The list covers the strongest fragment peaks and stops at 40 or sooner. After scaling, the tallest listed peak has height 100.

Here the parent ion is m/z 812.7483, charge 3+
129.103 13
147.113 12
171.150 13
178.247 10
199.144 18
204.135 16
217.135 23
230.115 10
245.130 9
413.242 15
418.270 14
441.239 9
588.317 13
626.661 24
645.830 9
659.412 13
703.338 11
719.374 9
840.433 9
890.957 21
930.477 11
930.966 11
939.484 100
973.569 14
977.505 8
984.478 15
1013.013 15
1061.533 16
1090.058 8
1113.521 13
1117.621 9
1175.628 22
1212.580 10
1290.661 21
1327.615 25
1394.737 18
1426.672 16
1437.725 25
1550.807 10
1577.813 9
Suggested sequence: VGTGPFPTELFDSDGEKLQTIGK (near certain)
Modifications: none | Molecular formula: C109H170N26O37 | Calculated monoisotopic mass: 2435.2220 Da | Precursor mass error: +0.4 ppm | Bond coverage: 15 of 22 | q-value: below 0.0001 | Order not fixed by the main ion series: V1-T3, S13-D14, G15-K17, L18-Q19, T20-I21
Annotation:
129.103 13 a2
147.113 12 y1
171.150 13 ?
178.247 10 ?
199.144 18 ?
204.135 16 y2
217.135 23 internal PF-CO
230.115 10 internal QT
245.130 9 internal PF
413.242 15 ?
418.270 14 y4
441.239 9 internal PTEL
588.317 13 y11++
626.661 24 ?
645.830 9 y12++
659.412 13 y6
703.338 11 ?
719.374 9 y13++
840.433 9 y15++
890.957 21 y16++
930.477 11 y17-H2O++
930.966 11 y17-NH3++
939.484 100 y17++
973.569 14 y9
977.505 8 ?
984.478 15 ?
1013.013 15 y18++
1061.533 16 y19++
1090.058 8 y20++
1113.521 13 ?
1117.621 9 ?
1175.628 22 y11
1212.580 10 ?
1290.661 21 y12
1327.615 25 ?
1394.737 18 ?
1426.672 16 ?
1437.725 25 y13
1550.807 10 y14
1577.813 9 ?

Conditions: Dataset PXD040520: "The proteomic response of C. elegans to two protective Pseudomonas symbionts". The origin of the sample is Caenorhabditis elegans. The peptides result from digestion with trypsin. The mass spectrometer used was Orbitrap Fusion Lumos, with HCD as the fragmentation method.